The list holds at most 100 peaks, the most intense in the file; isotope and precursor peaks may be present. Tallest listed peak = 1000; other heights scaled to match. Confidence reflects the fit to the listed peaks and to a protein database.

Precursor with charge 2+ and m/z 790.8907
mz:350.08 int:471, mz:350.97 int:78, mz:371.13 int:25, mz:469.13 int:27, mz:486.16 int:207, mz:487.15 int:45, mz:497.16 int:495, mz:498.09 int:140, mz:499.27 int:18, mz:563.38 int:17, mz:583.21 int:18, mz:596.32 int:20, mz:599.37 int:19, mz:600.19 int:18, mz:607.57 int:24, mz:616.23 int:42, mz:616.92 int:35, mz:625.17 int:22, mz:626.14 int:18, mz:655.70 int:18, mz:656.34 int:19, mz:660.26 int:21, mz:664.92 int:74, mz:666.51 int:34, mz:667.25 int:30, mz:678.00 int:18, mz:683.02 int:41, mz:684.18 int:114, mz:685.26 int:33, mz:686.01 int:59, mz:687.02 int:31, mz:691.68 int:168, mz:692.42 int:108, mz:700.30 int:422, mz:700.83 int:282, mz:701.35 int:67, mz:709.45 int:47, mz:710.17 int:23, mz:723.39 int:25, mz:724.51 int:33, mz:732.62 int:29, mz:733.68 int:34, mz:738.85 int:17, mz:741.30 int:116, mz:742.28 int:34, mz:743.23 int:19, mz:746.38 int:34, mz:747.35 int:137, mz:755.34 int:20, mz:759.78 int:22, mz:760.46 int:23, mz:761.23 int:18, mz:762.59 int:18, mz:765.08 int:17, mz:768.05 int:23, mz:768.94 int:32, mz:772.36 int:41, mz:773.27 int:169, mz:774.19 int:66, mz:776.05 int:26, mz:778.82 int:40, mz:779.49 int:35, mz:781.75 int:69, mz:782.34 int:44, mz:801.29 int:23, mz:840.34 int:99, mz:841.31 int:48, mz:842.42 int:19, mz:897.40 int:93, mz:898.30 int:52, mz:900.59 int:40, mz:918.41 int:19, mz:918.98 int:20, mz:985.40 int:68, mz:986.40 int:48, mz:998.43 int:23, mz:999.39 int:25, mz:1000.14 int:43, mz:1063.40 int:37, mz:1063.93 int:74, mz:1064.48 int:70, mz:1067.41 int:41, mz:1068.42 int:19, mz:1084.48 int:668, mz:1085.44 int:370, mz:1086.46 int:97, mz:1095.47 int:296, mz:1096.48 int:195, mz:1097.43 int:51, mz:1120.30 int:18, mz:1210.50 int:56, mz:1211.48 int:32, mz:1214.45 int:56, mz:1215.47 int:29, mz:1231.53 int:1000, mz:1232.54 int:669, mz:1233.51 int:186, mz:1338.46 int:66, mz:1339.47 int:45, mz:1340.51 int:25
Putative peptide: NKQDPTGPFVFPAY, probability 0.99
Modified residues: none | Calculated mass: 1579.7671 Da | Error: -0.2 ppm | Intensity explained: 66% | Bond coverage: 9 of 13 | Measured neutral mass: 1579.767 Da | Peptide ends: one end was not made by the enzyme | Order not fixed by the main ion series: N1-Q3, P8-F9, P12-A13
Annotated peaks:
ion	m/z
y3 +PAY	350.08
y4 +F	497.16
y7 +PFV	840.34
y8 +G	897.40
y9 +T	998.43
y10 +P	1095.47
y11 +D	1210.50
b3 +NKQ	371.13
b4 +D	486.16
b5 +P	583.21
b6 +T	684.18
b7 +G	741.30
b9 +PF	985.40
b10 +V	1084.48
b11 +F	1231.53
b13 2+ +PA	700.30
b4-NH3	469.13
b6-NH3	667.25
b10-NH3	1067.41
b11-NH3	1214.45
y3 13C	350.97
b4 13C	487.15
y4 13C	498.09
b6 13C	685.26
b7 13C	742.28
y7 13C	841.31
y8 13C	898.30
b9 13C	986.40
b10-NH3 13C	1068.42
b10 13C	1085.44
y10 13C	1096.48
y11 13C	1211.48
b11-NH3 13C	1215.47
b11 13C	1232.54

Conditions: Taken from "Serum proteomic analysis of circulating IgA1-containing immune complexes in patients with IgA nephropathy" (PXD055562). Proteolysis was carried out with trypsin. Acquisition was done on LTQ Orbitrap Velos. MS2 resolution: low (0.5 m/z tolerance).